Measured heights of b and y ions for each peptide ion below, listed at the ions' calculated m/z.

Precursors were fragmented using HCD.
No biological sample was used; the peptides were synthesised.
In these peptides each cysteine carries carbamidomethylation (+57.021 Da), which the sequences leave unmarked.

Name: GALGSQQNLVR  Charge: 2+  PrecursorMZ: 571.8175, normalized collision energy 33
901.485=100 [y8] 629.373=35 [y5]
844.464=33 [y7] 175.119=27 [y1]
757.432=26 [y6] 501.314=21 [y4]
274.187=17 [y2] 507.788=13 [y9(2+)]
242.150=12 [b3] 387.271=10 [y3]
1014.569=9 [y9] 299.171=7 [b4]
129.066=7 [b2] 422.735=5 [y7(2+)]
386.203=4 [b5] 379.219=4 [y6(2+)]
451.246=2 [y8(2+)] 514.262=2 [b6]
543.307=1 [y10(2+)] 642.321=1 [b7]

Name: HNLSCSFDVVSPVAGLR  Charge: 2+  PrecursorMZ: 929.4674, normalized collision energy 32
252.109=100 [b2] 1493.742=81 [y14]
1606.826=67 [y15] 897.552=62 [y9]
699.415=45 [y7] 1246.679=40 [y12]
1012.579=37 [y10] 1406.710=36 [y13]
798.483=36 [y8] 1720.869=31 [y16]
1159.647=25 [y11] 961.383=22 [b8]
365.193=21 [b3] 612.383=20 [y6]
1442.673=16 [b13] 721.840=14 [b13(2+)]
345.224=14 [y3] 1060.452=14 [b9]
175.119=13 [y1]

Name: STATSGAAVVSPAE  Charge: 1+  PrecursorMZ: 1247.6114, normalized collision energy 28
746.368=100 [b9] 647.299=81 [b8]
316.150=49 [y3] 845.436=44 [b10]
403.182=38 [y4] 932.468=30 [b11]
576.262=25 [b7] 601.319=13 [y6]
672.356=8 [y7] 800.415=8 [y9]
502.251=6 [y5] 887.447=6 [y10]
361.172=5 [b4] 505.225=5 [b6]
1100.558=3 [b13] 448.204=3 [b5]
219.098=3 [y2] 1029.521=2 [b12]
743.393=1 [y8] 988.495=1 [y11]
189.087=1 [b2] 260.124=1 [b3]
1059.532=1 [y12]

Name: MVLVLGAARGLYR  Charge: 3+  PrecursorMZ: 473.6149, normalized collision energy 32
594.864=100 [y11(2+)] 538.322=29 [y10(2+)]
488.788=26 [y9(2+)] 644.398=20 [y12(2+)]
231.116=14 [b2] 432.246=8 [y8(2+)]
175.119=6 [y1] 344.200=4 [b3]
508.288=2 [y4] 863.485=1 [y8]
403.735=1 [y7(2+)] 443.269=1 [b4]
976.569=1 [y9] 338.182=1 [y2]